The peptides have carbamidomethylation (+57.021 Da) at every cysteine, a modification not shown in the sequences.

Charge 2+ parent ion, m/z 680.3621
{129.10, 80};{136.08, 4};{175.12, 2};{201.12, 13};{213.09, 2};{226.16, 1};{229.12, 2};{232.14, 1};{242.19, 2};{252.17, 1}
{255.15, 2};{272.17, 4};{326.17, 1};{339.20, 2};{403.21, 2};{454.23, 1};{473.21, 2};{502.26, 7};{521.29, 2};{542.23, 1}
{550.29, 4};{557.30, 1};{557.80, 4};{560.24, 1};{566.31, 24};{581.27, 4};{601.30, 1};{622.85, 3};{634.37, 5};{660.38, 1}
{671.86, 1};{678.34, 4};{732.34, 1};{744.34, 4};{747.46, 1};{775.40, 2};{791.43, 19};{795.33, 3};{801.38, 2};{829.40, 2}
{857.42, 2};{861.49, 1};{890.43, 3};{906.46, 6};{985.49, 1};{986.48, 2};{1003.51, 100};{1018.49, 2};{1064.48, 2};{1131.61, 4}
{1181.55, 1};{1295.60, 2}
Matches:
#1 DIKPDLQFMPR [almost certain]
Mods: none | Monoisotopic mass: 1358.7017 Da | Error: +5.9 ppm | From protein: Cadherin-8 (CDH8, P55286) | Protein positions: 699-709 | Protein's organism: Homo sapiens | Measured neutral mass: 1358.710 Da | Order taken from the database: none
Annotated peaks:
{129.10, 80} <none>;{136.08, 4} <none>;{175.12, 2} <y1>;{201.12, 13} <a2>;{213.09, 2} <int(PD)>;{226.16, 1} <int(KP)>;{229.12, 2} <b2>;{232.14, 1} <none>;{242.19, 2} <int(IK)>;{252.17, 1} <none>
{255.15, 2} <y2-NH3>;{272.17, 4} <y2>;{326.17, 1} <int(PDL)>;{339.20, 2} <b3-H2O>;{403.21, 2} <y3>;{454.23, 1} <int(PDLQ)>;{473.21, 2} <none>;{502.26, 7} <y8(2+)>;{521.29, 2} <none>;{542.23, 1} <none>
{550.29, 4} <y4>;{557.30, 1} <y9-H2O(2+)>;{557.80, 4} <y9-NH3(2+)>;{560.24, 1} <none>;{566.31, 24} <y9(2+)>;{581.27, 4} <none>;{601.30, 1} <int(PDLQF)>;{622.85, 3} <y10(2+)>;{634.37, 5} <none>;{660.38, 1} <none>
{671.86, 1} <precursor-NH3(2+)>;{678.34, 4} <y5>;{732.34, 1} <int(PDLQFM)>;{744.34, 4} <none>;{747.46, 1} <none>;{775.40, 2} <none>;{791.43, 19} <y6>;{795.33, 3} <none>;{801.38, 2} <none>;{829.40, 2} <none>
{857.42, 2} <none>;{861.49, 1} <none>;{890.43, 3} <none>;{906.46, 6} <y7>;{985.49, 1} <none>;{986.48, 2} <y8-NH3>;{1003.51, 100} <y8>;{1018.49, 2} <none>;{1064.48, 2} <none>;{1131.61, 4} <y9>
{1181.55, 1} <none>;{1295.60, 2} <none>

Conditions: Organism of origin: Homo sapiens. Protein digestion was performed with trypsin. Peptides were fragmented with HCD.